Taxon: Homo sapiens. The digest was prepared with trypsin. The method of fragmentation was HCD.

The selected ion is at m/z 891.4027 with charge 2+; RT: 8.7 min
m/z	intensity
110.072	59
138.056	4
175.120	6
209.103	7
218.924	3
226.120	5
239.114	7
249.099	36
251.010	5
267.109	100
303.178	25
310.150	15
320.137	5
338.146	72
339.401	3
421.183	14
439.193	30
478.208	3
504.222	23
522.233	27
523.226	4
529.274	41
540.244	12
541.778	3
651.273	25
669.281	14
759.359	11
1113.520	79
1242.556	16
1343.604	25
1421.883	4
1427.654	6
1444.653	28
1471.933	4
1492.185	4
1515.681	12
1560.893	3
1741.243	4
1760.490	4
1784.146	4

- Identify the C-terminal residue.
  Arginine (R)

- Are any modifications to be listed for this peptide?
  Yes, specifically acetylation on the N-terminus.

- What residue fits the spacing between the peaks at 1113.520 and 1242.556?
  Spacing 129.036 -> glutamate (E), residue mass 129.043.

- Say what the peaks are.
  175.120 is y1, 303.178 is y2, 529.274 is y4, 759.359 is y6, 1113.520 is y9, 1242.556 is y10, 1343.604 is y11, 1444.653 is y12, 1515.681 is y13, 267.109 is b2, 338.146 is b3, 439.193 is b4, 540.244 is b5, 669.281 is b6, 249.099 is b2-H2O, 320.137 is b3-H2O, 421.183 is b4-H2O, 522.233 is b5-H2O, 651.273 is b6-H2O, 239.114 is a2, 310.150 is a3, 209.103 is internal HA, 110.072 is immonium H

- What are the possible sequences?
  (+42.01)-SHATTEPEQTEPEQR - 0.99